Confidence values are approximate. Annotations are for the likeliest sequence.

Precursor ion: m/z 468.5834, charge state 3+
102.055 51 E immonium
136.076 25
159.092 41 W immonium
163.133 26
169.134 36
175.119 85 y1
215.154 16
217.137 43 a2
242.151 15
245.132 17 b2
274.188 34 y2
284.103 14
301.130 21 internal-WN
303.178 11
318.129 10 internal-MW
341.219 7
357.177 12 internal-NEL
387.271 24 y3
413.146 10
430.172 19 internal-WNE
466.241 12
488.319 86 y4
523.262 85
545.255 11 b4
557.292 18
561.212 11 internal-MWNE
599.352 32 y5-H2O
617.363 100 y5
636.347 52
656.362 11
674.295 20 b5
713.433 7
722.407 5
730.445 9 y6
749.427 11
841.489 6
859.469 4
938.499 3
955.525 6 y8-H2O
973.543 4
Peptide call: IMWNELETLVR
P(correct): 0.99
Mods: none | Explained intensity: 62% | Cleavages seen: 8 of 10 | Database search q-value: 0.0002 | Measured neutral mass: 1402.728 Da

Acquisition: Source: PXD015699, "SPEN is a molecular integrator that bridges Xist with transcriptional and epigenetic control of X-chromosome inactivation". Biological source: Mus musculus. The sample: material: nuclear extract; extract: GFP-trap immunoprecipitate. Proteins were cut into peptides with trypsin. Instrument: Q Exactive HF-X; fragmentation: HCD.